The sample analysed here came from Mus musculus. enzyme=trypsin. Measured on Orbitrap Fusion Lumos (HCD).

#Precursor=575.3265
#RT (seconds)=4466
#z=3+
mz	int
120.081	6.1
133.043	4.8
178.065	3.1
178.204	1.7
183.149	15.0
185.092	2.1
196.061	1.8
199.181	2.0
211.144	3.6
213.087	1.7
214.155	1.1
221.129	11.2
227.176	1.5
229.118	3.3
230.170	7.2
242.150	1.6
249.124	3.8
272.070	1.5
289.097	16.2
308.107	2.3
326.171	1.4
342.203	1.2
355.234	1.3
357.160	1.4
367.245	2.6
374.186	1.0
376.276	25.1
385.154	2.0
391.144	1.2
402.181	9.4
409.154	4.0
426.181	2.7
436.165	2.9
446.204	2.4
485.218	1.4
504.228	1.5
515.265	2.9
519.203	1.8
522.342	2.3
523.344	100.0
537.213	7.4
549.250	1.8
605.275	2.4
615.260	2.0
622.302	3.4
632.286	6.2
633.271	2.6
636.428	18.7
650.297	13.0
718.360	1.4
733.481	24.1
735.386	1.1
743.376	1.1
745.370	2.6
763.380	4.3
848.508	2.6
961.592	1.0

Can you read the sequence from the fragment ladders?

The precursor ion at m/z 575.3265 carries charge 3+, so its neutral mass is 1722.958 Da.

Beginning at water plus a proton (19.018), read the y ions from the C-terminus:
y1 376.276: +357.258 = K(+229.16)
y2 523.344: +147.068 = F
y3 636.428: +113.084 = L/I
y4 733.481: +97.053 = P
y5 848.508: +115.027 = D
y6 961.592: +113.084 = L/I
Remaining mass between the last y ion and MH+: 762.37 = a stretch of undetermined residues

From a start of one proton (1.007), the b ions read from the N-terminal end:
b2 249.124: +248.117 = possibly F + T
b3 409.154: +160.030 = C(+57.02)
b4 537.213: +128.059 = Q
b5 650.297: +113.084 = L/I
b6 763.380: +113.083 = L/I

These singly charged ions give only part of the sequence: [248.117 Da]C(+57.02)QLLLDPLFK(+229.16). Each L may be isoleucine.

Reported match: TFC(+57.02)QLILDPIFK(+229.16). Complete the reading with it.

The gap of 248.117 is TF, calculated 248.116.
Calculated mass 1722.958 Da; observed 1722.958 Da.

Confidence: near certain, 99%
Fragment annotation:
F immonium 120.081
C(cam) immonium 133.043
int(PI-28) 183.149
int(DP-28) 185.092
int(LI-28) 199.181
int(PI) 211.144
int(DP) 213.087
int(QL-28) 214.155
a2 221.129
int(LI) 227.176
int(LD) 229.118
whole tag 230.170
int(QL) 242.150
b2 249.124
int(C(+57.02)Q) 289.097
int(FC(+57.02)) 308.107
int(LDP) 326.171
int(ILD) 342.203
int(QLI) 355.234
y4(2+) 367.245
y1 376.276
b3-18 391.144
int(C(+57.02)QL) 402.181
b3 409.154
int(FC(+57.02)Q) 436.165
int(C(+57.02)QLI) 515.265
b4-18 519.203
y2 523.344
b4 537.213
int(FC(+57.02)QL) 549.250
a5 622.302
b5-18 632.286
b5-17 633.271
y3 636.428
b5 650.297
y4 733.481
a6 735.386
b6-18 745.370
b6 763.380
y5 848.508
y6 961.592